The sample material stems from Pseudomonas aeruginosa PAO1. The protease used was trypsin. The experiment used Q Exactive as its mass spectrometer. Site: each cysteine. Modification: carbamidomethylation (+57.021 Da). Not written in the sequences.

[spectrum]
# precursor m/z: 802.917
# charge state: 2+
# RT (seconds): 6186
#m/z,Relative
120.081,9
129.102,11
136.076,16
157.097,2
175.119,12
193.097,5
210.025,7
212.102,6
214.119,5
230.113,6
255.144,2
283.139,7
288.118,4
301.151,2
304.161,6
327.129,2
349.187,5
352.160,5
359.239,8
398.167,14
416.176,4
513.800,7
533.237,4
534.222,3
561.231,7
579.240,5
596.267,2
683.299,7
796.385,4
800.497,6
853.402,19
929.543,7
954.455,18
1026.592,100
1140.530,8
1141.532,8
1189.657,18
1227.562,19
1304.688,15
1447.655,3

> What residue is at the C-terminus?
Arginine [R].

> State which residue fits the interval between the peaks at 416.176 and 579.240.
gap=163.064; residue=tyrosine (Y); residue mass=163.063

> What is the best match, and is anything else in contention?
AGTADYPENTLLAIR - 99%

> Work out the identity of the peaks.
* 136.076 = Imm-Y
* 175.119 = y1
* 212.102 = b3-H2O
* 230.113 = b3
* 283.139 = b4-H2O
* 288.118 = TAD internal
* 301.151 = b4
* 359.239 = y3
* 398.167 = b5-H2O
* 416.176 = b5
* 513.800 = y9²⁺
* 561.231 = b6-H2O
* 579.240 = b6
* 800.497 = y7
* 929.543 = y8
* 1026.592 = y9
* 1189.657 = y10
* 1304.688 = y11
Likely also present: GVGYSWTGLSYEER (2+, m/z 802.37): b2 157.097, b3 214.119, y2 304.161, y4 596.267, y5 683.299, y6 796.385, y7 853.402, y8 954.455, y9 1140.530, y10 1227.562, y12 1447.655